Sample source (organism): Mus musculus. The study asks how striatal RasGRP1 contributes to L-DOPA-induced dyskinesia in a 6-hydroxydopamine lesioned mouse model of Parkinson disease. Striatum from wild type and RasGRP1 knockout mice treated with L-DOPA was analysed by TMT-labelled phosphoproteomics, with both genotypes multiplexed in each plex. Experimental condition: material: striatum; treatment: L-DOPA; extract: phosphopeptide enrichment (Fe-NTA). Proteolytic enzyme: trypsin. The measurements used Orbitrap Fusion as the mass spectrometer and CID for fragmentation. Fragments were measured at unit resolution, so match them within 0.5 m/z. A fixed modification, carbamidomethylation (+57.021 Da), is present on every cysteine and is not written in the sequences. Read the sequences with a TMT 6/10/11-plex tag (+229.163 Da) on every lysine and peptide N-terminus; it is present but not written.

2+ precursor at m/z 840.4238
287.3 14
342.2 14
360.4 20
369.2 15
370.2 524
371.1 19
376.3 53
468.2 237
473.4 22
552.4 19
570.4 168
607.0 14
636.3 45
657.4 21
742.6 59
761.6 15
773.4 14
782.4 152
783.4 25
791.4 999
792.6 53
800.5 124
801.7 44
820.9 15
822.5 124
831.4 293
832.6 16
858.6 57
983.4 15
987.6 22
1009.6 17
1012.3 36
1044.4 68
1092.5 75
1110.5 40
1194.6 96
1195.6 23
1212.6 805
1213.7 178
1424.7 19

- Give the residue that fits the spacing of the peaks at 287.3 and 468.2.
  Observed difference: 180.9. Matching residue: threonine (T) with phosphorylation. Residue mass: 181.0.

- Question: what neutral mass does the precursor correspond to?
  Evaluating 2 × (m/z − 1.00728) gives 1678.833 Da.

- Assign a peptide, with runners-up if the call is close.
  1) GT(ph)PAGEGSGSPPK (prob. 0.99)

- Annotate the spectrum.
  287.3: b1; 370.2: b2-H3PO4; 371.1: b2-H3PO4 iso1; 376.3: y1; 468.2: b2; 473.4: y2; 570.4: y3; 636.3: b4; 657.4: y4; 791.4: p-H3PO4++; 801.7: y6; 822.5: b6; 831.4: p-H2O++; 858.6: y7; 987.6: y8; 1012.3: b10-H3PO4; 1044.4: y9; 1092.5: b10-H2O; 1110.5: b10; 1194.6: y11-H2O; 1212.6: y11; 1213.7: y11 iso1

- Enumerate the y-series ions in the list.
  y1, y2, y3, y4, y6, y7, y8, y9 and y11.

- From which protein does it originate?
  Alpha-adducin (Add1, Q9QYC0), residues 357 to 369.

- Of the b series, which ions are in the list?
  b1, b2, b4, b6 and b10.

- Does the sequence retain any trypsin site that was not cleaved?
  No, none.